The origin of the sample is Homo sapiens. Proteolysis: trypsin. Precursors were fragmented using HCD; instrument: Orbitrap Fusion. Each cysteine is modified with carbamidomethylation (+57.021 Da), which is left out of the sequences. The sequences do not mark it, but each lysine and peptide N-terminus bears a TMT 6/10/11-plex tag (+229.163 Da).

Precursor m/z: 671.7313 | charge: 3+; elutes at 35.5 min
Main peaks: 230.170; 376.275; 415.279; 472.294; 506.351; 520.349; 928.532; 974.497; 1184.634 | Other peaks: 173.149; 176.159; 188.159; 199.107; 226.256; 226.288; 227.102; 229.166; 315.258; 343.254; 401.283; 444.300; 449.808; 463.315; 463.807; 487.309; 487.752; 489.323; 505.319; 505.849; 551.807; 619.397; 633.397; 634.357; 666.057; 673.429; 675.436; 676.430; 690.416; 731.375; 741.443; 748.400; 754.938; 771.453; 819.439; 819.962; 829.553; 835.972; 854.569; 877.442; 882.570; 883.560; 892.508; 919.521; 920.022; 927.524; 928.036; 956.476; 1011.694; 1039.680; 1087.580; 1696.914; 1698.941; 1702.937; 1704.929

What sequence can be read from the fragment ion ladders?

For the precursor at m/z 671.7313 in charge state 3+, the neutral mass is 2012.172 Da.

y ions in order from the C-terminus, measured from water plus a proton (19.018):
y1 376.275: +357.257 = K(+229.16)
y2 505.319: +129.044 = E
y3 634.357: +129.038 = E
y4 748.400: +114.043 = N
y5 877.442: +129.042 = E
y6 974.497: +97.055 = P
y7 1087.580: +113.083 = L/I
y8 1184.634: +97.054 = P
Gap from the last y ion to MH+: 828.55 = an unresolved gap

The b ions, taken from the N-terminus, build up from a proton (1.007):
b1 343.254: +342.247 = L/I with the terminal +229.16
b2 472.294: +129.040 = E
b3 829.553: +357.259 = K(+229.16)
b5 1039.680: +210.127 = maybe L/I + P; order not shown

The spectrum matches LEKPLPENEEK, whose calculated mass is 2012.176 Da. The mass differences alone cannot distinguish L from I.

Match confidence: near certain
What each peak is: 376.275 y1; 505.319 y2; 634.357 y3; 748.400 y4; 877.442 y5; 974.497 y6; 487.752 y6(2+); 1087.580 y7; 1184.634 y8; 771.453 y9(2+); 835.972 y10(2+); 343.254 b1; 472.294 b2; 829.553 b3; 415.279 b3(2+); 463.807 b4(2+); 1039.680 b5; 520.349 b5(2+); 633.397 b7(2+); 690.416 b8(2+); 754.938 b9(2+); 487.309 y2-H2O; 731.375 y4-NH3; 956.476 y6-H2O; 315.258 a1; 444.300 a2; 1011.694 a5; 666.057 precursor-NH3(3+); 199.107 internal PE-CO; 227.102 internal PE; 230.170 intact tag